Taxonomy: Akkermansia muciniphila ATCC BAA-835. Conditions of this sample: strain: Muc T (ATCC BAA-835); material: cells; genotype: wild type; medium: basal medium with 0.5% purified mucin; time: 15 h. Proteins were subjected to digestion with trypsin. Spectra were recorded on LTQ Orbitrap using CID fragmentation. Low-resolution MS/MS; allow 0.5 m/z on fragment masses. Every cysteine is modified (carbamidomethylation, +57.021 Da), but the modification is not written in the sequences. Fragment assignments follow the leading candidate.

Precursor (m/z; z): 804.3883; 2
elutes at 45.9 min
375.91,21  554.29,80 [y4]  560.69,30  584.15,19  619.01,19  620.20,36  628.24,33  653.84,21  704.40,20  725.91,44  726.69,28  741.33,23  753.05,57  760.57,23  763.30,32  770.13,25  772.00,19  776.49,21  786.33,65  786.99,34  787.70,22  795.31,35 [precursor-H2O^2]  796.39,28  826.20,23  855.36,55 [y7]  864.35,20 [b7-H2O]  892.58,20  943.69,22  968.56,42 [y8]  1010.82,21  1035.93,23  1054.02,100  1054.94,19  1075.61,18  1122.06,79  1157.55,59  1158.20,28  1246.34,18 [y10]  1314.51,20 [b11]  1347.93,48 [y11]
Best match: FLTDYLEGDPYFK
Probability: 99%
Modifications: none
Precursor error: +4.1 ppm
Share of listed intensity explained: 24%
Backbone bonds with an ion: 6 of 12
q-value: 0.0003
Protein match: Aminoglycoside phosphotransferase (Amuc_0729, B2UQ31)
Protein's organism: Akkermansia muciniphila
Stretches of unproven order: F1-L2, D4-Y5, E7-D9, P10-Y11, F12-K13